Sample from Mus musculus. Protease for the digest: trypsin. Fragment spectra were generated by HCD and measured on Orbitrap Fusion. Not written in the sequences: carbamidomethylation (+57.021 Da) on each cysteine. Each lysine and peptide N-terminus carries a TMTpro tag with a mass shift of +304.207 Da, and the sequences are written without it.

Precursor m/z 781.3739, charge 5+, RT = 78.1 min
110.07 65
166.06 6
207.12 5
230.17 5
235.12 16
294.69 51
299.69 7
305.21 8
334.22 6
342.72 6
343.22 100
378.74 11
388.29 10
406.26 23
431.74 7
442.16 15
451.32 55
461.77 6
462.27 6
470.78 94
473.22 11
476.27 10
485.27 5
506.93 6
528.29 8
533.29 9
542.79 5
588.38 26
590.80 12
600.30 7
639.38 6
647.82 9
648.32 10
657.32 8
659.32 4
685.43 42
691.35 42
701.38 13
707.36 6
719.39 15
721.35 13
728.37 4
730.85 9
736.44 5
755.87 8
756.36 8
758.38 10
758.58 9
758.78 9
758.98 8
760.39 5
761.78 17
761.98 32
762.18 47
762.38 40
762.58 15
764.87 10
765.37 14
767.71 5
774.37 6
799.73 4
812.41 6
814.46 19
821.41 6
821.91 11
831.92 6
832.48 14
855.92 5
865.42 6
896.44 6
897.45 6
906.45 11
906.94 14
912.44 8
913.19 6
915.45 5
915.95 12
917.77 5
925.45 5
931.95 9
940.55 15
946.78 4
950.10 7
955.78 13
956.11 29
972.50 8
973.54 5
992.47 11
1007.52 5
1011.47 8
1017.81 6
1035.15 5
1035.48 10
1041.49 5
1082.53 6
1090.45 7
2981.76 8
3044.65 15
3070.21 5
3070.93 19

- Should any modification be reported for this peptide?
  Yes. Modification(s): phosphorylation on S3.

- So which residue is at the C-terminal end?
  K = lysine.

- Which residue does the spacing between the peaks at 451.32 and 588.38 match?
  Gap: 137.06 | Match: histidine (H) | Residue mass: 137.06

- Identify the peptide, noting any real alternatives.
  TPS(+79.97)ELHNDNFSLSTIAEGSHPNDDPSAPHK
P(correct): 98%
Alternative assignments: -

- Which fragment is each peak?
  imm. H (110.07) | internal-HP-CO (207.12) | internal-HP (235.12) | y2 2+ (294.69) | whole tag (305.21) | y3 2+ (343.22) | y4 2+ (378.74) | b1 (406.26) | internal-PNDD (442.16) | y1 (451.32) | y6-H2O 2+ (461.77) | y6-NH3 2+ (462.27) | y6 2+ (470.78) | b6-H3PO4 2+ (476.27) | y11 3+ (506.93) | y7 2+ (528.29) | b7-H3PO4 2+ (533.29) | y2 (588.38) | b8-H3PO4 2+ (590.80) | b9-H3PO4 2+ (647.82) | b9-H3PO4 2+ M+1 (648.32) | y3 (685.43) | y10 2+ (691.35) | b4-H3PO4 (701.38) | b10-H3PO4 2+ (721.35) | p-H3PO4 5+ (761.78) | p-H3PO4 5+ M+1 (761.98) | p-H3PO4 5+ M+2 (762.18) | p-H3PO4 5+ M+3 (762.38) | b11-H3PO4 2+ (764.87) | b11-H3PO4 2+ M+1 (765.37) | b5-H3PO4 (814.46) | b12-H3PO4 2+ (821.41) | y13 2+ (831.92) | y14 2+ (896.44) | b5 (912.44) | b14-H3PO4 2+ (915.45) | y15 2+ (931.95) | y6 (940.55) | b23 3+ (950.10) | b16-H3PO4 2+ (1007.52) | y18 2+ (1082.53)

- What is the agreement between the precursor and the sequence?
  A theoretical m/z of 781.3754 puts the error at -1.9 ppm.

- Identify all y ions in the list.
  y1, y2, y3, y4, y6, y7, y10, y11, y13, y14, y15 and y18.

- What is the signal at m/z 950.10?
  Identity of m/z 950.10: b23 3+ - the first 23 residues (TPSELHNDNFSLSTIAEGSHPND), charge 3+.

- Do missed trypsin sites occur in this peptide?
  No missed cleavages.